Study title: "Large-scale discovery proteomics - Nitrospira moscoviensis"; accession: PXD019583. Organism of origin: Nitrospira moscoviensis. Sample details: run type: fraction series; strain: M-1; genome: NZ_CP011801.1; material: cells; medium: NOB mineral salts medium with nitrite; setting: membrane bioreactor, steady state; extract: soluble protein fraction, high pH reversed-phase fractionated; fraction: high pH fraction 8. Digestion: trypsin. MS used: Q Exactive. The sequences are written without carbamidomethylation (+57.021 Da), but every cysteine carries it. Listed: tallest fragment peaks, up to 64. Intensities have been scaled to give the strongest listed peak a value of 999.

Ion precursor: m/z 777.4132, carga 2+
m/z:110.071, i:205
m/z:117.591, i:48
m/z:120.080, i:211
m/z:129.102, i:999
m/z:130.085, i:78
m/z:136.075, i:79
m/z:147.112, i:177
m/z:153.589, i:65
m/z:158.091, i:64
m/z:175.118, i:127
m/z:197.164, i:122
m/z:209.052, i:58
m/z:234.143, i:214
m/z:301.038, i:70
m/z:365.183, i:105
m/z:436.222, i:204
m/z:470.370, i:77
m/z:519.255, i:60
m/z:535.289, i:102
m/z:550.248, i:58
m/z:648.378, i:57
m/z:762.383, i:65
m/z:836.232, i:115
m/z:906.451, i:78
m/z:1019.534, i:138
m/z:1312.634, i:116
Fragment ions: y1 +K (147.112) | y2 +S (234.143) | y3 +M (365.183) | y4 +A (436.222) | y5 +V (535.289) | y12 (1312.634) | b8 (906.451) | b9 +L (1019.534) | y1-H2O (129.102) | y1-NH3 (130.085) | Imm-F (120.080)
Hits: {"KISSFDDLLVAMSK": "99%"}
PTMs: none; Calculated monoisotopic mass: 1552.8171 Da; Intensity explained: 66%; Backbone bonds with an ion: 7 of 13; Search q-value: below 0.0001; Source protein: Putative Deoxyhypusine synthase (NITMOv2_4302, A0A0K2GII3); Location: 24-37; Species: Nitrospira moscoviensis; Observed mass: 1552.812 Da; Stretches of unproven order: K1-I2, S3-L8